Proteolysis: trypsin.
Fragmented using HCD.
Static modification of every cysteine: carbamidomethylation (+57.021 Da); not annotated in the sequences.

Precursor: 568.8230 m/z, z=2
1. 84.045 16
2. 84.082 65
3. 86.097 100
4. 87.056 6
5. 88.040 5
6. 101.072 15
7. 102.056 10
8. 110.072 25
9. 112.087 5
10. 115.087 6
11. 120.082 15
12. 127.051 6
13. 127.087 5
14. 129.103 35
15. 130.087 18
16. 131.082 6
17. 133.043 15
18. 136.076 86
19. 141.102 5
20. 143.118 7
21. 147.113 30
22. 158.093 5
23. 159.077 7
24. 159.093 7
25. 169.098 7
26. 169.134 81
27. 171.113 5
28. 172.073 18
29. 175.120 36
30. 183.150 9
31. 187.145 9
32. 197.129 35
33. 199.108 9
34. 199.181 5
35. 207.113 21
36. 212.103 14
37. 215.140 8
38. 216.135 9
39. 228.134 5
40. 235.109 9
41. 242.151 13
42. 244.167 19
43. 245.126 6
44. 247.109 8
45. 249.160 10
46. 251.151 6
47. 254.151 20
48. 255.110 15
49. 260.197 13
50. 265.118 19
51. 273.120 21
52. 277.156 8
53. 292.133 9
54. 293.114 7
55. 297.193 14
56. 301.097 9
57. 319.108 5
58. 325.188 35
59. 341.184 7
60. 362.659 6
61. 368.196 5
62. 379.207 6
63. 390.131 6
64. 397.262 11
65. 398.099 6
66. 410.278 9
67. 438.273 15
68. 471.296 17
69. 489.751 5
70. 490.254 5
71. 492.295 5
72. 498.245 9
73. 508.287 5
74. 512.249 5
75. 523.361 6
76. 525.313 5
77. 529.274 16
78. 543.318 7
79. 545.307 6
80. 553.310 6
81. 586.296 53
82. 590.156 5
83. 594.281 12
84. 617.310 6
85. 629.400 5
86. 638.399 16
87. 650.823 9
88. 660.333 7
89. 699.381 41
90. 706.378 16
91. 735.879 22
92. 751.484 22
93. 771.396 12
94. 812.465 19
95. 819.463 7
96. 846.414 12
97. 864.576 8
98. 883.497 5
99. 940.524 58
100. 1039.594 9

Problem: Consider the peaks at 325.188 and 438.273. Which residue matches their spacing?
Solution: A gap of 113.085 fits leucine or isoleucine (L/I), residue mass 113.084.

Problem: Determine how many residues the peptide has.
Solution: Residues: 12.

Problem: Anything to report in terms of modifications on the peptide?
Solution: No reportable modification.

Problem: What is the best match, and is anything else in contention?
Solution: PVGALLGPGAER
Assignment confidence: 99%

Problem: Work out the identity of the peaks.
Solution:
mz,ion
175.120,y1
529.274,y5
586.296,y6
699.381,y7
812.465,y8
883.497,y9
940.524,y10
1039.594,y11
197.129,b2
254.151,b3
325.188,b4
438.273,b5
158.093,y1-NH3
512.249,y5-NH3
169.134,a2
297.193,a4
410.278,a5
212.103,int GPG
228.134,int VGA
242.151,int GAL
84.045,imm E-H2O
86.097,imm L/I
102.056,imm E
112.087,imm R-NH3

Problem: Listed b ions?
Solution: b2, b3, b4 and b5.